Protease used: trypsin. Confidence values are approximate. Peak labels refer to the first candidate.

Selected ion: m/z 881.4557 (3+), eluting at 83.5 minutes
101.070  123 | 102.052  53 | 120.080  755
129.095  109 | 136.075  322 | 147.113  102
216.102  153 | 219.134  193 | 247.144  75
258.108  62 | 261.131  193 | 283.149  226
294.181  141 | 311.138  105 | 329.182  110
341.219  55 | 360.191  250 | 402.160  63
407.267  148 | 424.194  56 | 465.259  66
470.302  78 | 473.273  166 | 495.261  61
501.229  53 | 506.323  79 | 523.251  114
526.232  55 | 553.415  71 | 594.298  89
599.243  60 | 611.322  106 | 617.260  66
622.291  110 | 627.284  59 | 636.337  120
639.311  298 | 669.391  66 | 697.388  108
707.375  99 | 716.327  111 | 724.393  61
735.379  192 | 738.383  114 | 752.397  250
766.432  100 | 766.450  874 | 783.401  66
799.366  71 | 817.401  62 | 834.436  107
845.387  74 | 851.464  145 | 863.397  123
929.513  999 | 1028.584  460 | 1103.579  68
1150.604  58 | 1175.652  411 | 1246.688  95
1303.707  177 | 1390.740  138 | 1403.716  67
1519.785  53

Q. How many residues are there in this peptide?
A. 23 residues in total.

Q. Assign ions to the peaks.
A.
m/z 147.113: y1+
m/z 294.181: y2+
m/z 407.267: y3+
m/z 669.391: y5+
m/z 766.450: y6+
m/z 929.513: y7+
m/z 465.259: y7++
m/z 1028.584: y8+
m/z 1175.652: y9+
m/z 1246.688: y10+
m/z 1303.707: y11+
m/z 1390.740: y12+
m/z 1519.785: y13+
m/z 311.138: b2+
m/z 526.232: b4+
m/z 639.311: b5+
m/z 752.397: b6+
m/z 851.464: b7+
m/z 622.291: b5-NH3+
m/z 735.379: b6-NH3+
m/z 834.436: b7-NH3+
m/z 611.322: a5+
m/z 247.144: int. FV
m/z 258.108: int. QE
m/z 329.182: int. TNL
m/z 341.219: int. NLI
m/z 360.191: int. VYP
m/z 402.160: int. GSQE
m/z 473.273: int. PYVI
m/z 523.251: int. VYPY
m/z 101.070: Imm-Q
m/z 120.080: Imm-F
m/z 136.075: Imm-Y

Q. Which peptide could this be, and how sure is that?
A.
  FYTNLIVGSQESGAFVYPYVIFK | 99%

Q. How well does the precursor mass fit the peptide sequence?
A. The theoretical m/z is 881.4562, which gives an error of -0.6 ppm.